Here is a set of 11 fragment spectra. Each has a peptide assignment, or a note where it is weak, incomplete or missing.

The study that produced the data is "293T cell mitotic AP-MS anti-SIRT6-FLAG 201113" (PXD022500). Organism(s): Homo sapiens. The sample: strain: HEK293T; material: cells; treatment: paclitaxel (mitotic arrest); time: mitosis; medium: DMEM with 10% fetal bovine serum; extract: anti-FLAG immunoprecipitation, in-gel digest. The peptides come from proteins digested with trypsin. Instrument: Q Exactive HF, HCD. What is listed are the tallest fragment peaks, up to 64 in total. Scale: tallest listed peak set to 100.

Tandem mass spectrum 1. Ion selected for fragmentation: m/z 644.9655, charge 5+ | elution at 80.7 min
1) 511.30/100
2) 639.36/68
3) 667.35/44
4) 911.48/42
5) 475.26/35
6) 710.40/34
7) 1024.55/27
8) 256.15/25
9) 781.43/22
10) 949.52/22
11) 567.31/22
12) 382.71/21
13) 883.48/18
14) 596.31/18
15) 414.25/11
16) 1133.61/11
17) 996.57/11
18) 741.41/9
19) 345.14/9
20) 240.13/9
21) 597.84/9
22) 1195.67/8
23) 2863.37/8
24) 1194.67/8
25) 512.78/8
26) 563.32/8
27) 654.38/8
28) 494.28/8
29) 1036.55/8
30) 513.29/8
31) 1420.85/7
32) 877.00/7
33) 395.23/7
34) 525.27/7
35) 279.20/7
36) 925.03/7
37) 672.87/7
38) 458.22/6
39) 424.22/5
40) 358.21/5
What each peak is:
240.13 AAP internal
256.15 y5++
345.14 TNE internal
358.21 PFL internal
382.71 b8++
395.23 PLPS internal
414.25 y4
424.22 PSPAA internal
458.22 LTNE internal
475.26 y11++
494.28 y5-NH3
511.30 y5
512.78 b10++
525.27 b5
563.32 PLPSPA internal
567.31 y13++
596.31 b6
597.84 b12++
639.36 y7
654.38 b13++
667.35 b7
710.40 y8
781.43 y9
883.48 a9
911.48 b9
949.52 y11
996.57 a10
1024.55 b10
1036.55 y12
1133.61 y13
1194.67 b12
1195.67 b12 isotope
Putative peptide: VRGPDAAPFLLGLLTNELPLPSPAAAGAPPAAR, probability 99%
Monoisotopic mass: 3219.7768 Da

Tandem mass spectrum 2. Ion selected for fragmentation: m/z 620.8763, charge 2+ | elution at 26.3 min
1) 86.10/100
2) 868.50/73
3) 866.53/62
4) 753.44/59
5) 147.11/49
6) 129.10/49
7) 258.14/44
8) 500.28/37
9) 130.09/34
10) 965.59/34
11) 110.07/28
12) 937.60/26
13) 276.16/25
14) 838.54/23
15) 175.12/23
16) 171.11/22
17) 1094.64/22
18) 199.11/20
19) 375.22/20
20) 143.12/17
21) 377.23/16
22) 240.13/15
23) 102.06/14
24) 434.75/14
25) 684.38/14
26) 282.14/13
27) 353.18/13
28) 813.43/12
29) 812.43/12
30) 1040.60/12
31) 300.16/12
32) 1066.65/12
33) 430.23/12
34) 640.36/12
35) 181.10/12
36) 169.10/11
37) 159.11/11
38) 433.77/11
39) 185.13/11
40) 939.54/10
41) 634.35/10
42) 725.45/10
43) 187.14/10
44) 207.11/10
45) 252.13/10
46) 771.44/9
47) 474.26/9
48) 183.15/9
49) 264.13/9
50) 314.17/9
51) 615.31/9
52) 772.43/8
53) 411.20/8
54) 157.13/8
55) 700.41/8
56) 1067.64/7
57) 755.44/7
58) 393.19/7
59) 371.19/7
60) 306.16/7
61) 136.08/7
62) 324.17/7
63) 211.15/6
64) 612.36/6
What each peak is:
86.10 imm(L/I)
102.06 imm(E)
129.10 y1-H2O
130.09 y1-NH3
147.11 y1
183.15 PL-CO internal
211.15 PL internal
258.14 y2-H2O
276.16 y2
375.22 y3
377.23 b6++
430.23 b3
433.77 b7++
612.36 precursor-NH3++
640.36 b5
725.45 a6
753.44 b6
838.54 a7
866.53 b7
937.60 a8
965.59 b8
1094.64 b9
Putative peptide: IC[Carbamidomethyl]RPLLIVEK, probability 99%
Monoisotopic mass: 1239.7373 Da

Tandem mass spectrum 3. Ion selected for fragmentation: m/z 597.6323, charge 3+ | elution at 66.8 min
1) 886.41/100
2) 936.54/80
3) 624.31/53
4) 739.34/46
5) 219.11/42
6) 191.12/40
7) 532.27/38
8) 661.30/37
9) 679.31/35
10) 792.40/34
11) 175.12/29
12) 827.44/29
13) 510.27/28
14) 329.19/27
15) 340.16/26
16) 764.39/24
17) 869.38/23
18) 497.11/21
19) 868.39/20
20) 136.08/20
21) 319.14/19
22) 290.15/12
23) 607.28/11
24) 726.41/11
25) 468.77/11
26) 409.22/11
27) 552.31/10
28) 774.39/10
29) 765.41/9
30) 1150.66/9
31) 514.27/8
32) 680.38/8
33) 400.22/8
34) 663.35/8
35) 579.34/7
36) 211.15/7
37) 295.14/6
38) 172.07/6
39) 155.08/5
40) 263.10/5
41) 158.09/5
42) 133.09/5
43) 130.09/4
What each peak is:
136.08 imm(Y)
155.08 PG internal
158.09 y1-NH3
175.12 y1
263.10 FD internal
409.22 y3
510.27 y4
532.27 b5
607.28 y5-NH3
624.31 y5
661.30 b6-H2O
679.31 b6
739.34 y6
774.39 b7-H2O
792.40 b7
868.39 y7-H2O
869.38 y7-NH3
886.41 y7
Putative peptide: TPGIYM[Oxidation]LIFDNTFSR, probability 99%
Monoisotopic mass: 1789.8709 Da

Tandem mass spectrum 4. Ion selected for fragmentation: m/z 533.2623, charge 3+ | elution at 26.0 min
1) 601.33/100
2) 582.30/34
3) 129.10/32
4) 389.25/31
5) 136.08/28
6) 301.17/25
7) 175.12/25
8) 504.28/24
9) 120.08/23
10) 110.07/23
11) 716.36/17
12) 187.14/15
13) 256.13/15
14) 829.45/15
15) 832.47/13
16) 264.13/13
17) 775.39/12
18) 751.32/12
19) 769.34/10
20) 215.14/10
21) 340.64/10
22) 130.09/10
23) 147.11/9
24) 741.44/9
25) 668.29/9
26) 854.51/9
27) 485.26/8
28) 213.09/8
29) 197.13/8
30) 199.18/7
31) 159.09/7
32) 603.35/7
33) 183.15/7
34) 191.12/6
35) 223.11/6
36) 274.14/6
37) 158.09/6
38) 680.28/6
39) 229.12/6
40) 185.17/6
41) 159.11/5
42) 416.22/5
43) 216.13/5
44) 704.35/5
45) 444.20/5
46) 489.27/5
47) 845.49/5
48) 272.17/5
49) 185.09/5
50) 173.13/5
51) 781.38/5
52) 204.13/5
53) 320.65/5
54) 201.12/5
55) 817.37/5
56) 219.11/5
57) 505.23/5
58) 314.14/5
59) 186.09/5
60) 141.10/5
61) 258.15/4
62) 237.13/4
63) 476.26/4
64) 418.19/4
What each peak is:
136.08 imm(Y)
158.09 y1-NH3
175.12 y1
185.09 DP-CO internal
187.14 TL-CO internal
197.13 TL-H2O internal
201.12 LD-CO internal
213.09 DP internal
215.14 TL internal
216.13 b2
229.12 LD internal
301.17 y5++
314.14 PDT internal
389.25 y3
418.19 b4
504.28 y4
505.23 b5
601.33 y5
668.29 b6
716.36 y6
751.32 b7-H2O
769.34 b7
829.45 y7
Putative peptide: SKSDSYTLDPDTLR, probability 99%
Monoisotopic mass: 1596.7631 Da

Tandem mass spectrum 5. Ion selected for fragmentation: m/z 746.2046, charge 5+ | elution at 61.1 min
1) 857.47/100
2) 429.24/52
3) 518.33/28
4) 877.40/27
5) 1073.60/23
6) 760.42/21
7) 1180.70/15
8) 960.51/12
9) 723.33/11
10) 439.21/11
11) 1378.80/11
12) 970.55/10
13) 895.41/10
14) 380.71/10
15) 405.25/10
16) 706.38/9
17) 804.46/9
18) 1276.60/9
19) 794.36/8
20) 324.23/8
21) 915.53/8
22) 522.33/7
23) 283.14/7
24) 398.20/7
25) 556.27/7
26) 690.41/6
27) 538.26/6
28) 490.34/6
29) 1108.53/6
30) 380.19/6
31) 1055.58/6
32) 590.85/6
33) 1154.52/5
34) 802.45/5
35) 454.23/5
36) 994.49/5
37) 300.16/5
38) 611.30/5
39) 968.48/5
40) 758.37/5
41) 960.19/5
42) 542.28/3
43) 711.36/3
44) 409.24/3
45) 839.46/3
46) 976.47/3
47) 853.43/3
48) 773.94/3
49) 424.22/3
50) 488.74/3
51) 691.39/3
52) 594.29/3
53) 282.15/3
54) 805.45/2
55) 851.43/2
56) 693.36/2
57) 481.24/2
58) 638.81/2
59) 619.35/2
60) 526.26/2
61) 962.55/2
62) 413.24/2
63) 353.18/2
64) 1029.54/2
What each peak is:
282.15 PPS internal
283.14 GGPA internal
324.23 PLL internal
353.18 PPSA internal
380.71 y8++
398.20 PATQ internal
405.25 PPPL internal
409.24 PTPL internal
424.22 TQPP internal
429.24 y9++
454.23 PPSAT internal
518.33 PPPLL internal
522.33 PTPLL internal
538.26 b6-H2O
556.27 b6
590.85 y12++
760.42 y8
773.94 y16++
802.45 y17++
839.46 y9-H2O
857.47 y9
960.51 b10
970.55 y10
1055.58 b11-H2O
1073.60 b11
1180.70 y12
1378.80 y14
Putative peptide: ASPATQPPPLLPPSATGPDATVGGPAPTPLLPPSATASVK, probability 90%
Monoisotopic mass: 3725.9880 Da

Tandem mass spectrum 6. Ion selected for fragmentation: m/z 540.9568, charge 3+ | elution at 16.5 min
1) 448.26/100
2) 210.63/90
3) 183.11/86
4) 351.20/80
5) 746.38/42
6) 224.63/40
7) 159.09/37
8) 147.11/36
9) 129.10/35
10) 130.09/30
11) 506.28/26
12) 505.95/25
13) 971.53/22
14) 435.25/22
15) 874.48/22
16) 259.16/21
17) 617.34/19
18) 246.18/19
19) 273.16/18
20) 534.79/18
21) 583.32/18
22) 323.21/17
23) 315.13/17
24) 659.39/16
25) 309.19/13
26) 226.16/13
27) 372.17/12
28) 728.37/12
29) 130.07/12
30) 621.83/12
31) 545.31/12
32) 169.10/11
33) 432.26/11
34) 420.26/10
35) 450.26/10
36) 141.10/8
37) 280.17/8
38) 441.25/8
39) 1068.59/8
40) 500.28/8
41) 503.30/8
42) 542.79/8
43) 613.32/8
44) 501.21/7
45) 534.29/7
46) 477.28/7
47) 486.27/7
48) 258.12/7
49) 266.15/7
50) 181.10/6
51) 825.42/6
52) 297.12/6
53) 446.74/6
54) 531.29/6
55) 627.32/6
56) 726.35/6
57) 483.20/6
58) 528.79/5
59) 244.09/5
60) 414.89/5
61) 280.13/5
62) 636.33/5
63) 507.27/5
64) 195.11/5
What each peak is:
129.10 y1-H2O
130.09 y1-NH3
147.11 y1
159.09 imm(W)
617.34 y5
728.37 b7-H2O
746.38 b7
874.48 b8
Putative peptide: MSDVTIVKEGWVQK picked at isotope +1, probability 75%

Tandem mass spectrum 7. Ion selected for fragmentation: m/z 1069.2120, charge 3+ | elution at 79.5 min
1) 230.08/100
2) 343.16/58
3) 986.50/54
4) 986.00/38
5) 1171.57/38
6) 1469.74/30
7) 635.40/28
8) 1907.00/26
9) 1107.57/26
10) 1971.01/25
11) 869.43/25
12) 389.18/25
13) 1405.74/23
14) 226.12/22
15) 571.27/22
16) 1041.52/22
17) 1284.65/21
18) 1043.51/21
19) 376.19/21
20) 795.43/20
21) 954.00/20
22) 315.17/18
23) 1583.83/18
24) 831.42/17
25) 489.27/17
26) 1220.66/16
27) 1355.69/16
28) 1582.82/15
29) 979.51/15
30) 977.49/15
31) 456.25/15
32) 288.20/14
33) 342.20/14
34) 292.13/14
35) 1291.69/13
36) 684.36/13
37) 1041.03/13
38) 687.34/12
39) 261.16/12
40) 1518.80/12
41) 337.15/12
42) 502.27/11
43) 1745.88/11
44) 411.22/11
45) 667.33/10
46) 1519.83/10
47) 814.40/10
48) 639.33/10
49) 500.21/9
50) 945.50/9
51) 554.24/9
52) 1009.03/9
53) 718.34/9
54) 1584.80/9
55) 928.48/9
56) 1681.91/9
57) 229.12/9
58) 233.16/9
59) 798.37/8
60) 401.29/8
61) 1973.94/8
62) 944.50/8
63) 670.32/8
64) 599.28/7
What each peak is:
226.12 QP internal
229.12 ID internal
230.08 b2
233.16 LF-CO internal
261.16 LF internal
288.20 y2
292.13 YQ internal
315.17 a3
342.20 IID internal
343.16 b3
376.19 DLF internal
389.18 YQP internal
401.29 y3
456.25 b4
489.27 IDLF internal
502.27 LYQP internal
554.24 b5-NH3
571.27 b5
635.40 y5
667.33 b6-NH3
684.36 b6
687.34 PQYLNA internal
795.43 y6
814.40 b7-NH3
831.42 b7
954.00 y16-CH4SO++
977.49 y16-NH3++
979.51 y8-CH4SO
986.00 y16++
986.50 y16++ isotope
1041.03 y17-H2O++
1041.52 y17-NH3++
1043.51 y8
1107.57 b9
1171.57 y9
1220.66 y10-CH4SO
1284.65 y10
1291.69 y11-CH4SO
1355.69 y11
1405.74 y12-CH4SO
1469.74 y12
1582.82 y13
1583.83 y13 isotope
1745.88 y14
1907.00 y16-CH4SO
Putative peptide: DNIIDLFLYQPQYLNAIQTM[Oxidation]C[Carbamidomethyl]PHILR, probability 99%
Monoisotopic mass: 3204.6100 Da

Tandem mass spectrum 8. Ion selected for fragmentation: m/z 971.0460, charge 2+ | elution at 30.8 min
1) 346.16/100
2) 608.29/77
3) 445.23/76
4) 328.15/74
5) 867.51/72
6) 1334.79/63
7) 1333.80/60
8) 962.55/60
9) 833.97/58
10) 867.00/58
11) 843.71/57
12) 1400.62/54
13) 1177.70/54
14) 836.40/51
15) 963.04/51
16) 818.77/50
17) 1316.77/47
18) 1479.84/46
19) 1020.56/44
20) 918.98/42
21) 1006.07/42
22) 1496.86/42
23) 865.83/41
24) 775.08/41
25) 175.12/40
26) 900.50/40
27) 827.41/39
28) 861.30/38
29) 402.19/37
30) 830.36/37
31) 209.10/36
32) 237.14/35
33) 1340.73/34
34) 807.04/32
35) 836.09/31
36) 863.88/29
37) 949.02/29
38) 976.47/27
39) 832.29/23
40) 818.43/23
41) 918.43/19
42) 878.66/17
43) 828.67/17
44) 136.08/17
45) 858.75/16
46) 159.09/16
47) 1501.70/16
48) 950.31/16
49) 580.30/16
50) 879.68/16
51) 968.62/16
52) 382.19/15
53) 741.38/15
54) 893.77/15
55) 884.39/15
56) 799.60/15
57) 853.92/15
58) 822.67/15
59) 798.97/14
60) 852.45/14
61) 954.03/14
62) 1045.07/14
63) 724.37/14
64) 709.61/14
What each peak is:
136.08 imm(Y)
175.12 y1
209.10 b2
328.15 b3-H2O
346.16 b3
445.23 b4
580.30 a5
608.29 b5
867.00 y15++
1316.77 y12-NH3
1333.80 y12
1334.79 y12 isotope
1479.84 y13-NH3
1496.86 y13
Putative peptide: AHHVYPSLPTPLLRPSR, probability 90%
Monoisotopic mass: 1940.0744 Da

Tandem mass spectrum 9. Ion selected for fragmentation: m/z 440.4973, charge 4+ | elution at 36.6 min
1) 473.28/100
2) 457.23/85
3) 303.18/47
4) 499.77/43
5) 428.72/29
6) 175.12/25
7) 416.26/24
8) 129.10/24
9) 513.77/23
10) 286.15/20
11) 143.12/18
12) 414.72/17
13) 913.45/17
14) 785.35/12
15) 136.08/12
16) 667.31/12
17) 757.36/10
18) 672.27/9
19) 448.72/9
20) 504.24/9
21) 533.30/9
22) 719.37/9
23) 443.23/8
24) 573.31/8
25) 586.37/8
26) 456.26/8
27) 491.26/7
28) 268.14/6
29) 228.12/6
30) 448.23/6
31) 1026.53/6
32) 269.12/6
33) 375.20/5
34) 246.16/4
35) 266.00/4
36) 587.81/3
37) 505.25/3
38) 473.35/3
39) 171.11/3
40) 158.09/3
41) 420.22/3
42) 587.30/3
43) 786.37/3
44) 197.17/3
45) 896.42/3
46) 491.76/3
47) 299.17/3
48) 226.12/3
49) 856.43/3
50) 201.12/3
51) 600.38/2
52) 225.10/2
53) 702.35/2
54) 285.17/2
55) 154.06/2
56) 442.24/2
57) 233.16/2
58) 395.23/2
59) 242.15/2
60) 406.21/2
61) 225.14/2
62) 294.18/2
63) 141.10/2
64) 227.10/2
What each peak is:
143.12 GI-CO internal
158.09 y1-NH3
171.11 GI internal
175.12 y1
225.10 SH internal
242.15 LQ internal
285.17 y2-H2O
286.15 b7+++
299.17 GLQ internal
303.18 y2
416.26 y3
428.72 b7++
448.23 b8-H2O++
448.72 b8-NH3++
456.26 y4-NH3
457.23 b8++
473.28 y4
504.24 LFNE internal
513.77 b9++
586.37 y5
587.30 b10++
702.35 b6-NH3
719.37 b6
856.43 b7
896.42 b8-NH3
913.45 b8
1026.53 b9
Putative peptide: KLFNESHGIFLGLQR, probability 99%
Monoisotopic mass: 1757.9577 Da

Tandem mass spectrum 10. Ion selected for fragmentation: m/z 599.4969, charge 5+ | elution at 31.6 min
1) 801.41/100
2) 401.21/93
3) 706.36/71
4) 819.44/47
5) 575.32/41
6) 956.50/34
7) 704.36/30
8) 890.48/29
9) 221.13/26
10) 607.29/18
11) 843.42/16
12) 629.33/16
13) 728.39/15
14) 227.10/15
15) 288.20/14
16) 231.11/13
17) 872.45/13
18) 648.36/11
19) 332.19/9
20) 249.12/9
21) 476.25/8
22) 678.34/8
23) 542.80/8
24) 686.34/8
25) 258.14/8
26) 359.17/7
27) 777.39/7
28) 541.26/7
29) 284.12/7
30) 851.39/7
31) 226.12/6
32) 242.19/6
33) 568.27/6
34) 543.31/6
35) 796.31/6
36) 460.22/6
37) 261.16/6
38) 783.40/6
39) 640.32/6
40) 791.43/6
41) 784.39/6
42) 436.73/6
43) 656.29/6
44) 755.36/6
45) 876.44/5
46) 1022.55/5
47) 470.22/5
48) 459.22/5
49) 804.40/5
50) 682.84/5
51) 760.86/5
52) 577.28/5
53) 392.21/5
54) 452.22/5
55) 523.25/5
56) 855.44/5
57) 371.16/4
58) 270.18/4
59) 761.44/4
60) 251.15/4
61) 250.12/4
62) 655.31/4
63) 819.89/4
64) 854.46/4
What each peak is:
221.13 a2
231.11 b2-H2O
249.12 b2
258.14 y2-NH3
678.34 b11++
755.36 y13++
819.89 y14++
854.46 y7
876.44 y15++
Putative peptide: TFEEKDIELHLESSSHQETLDHIQK, probability 60%

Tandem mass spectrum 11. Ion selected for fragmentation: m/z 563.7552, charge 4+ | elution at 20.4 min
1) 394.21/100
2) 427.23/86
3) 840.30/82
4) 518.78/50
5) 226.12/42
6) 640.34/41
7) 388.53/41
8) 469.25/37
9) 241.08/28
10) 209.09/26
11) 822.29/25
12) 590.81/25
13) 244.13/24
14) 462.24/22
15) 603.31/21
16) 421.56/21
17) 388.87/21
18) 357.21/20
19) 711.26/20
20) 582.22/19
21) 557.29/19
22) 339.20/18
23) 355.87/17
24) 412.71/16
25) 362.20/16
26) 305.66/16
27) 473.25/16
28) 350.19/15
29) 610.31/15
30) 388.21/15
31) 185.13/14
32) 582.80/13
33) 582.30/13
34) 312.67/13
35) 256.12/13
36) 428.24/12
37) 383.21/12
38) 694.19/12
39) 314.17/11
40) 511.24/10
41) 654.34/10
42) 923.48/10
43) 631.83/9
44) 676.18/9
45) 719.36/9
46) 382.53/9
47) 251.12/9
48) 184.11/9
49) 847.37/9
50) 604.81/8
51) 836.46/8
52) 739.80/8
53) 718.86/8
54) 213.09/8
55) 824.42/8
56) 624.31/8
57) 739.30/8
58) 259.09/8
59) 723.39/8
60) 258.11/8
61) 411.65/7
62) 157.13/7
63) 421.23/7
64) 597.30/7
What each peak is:
412.71 y7++
462.24 y8++
518.78 y9++
923.48 y8
Putative peptide: SC[Carbamidomethyl]NC[Carbamidomethyl]YM[Oxidation]EALALVGAWYTAR, probability 60%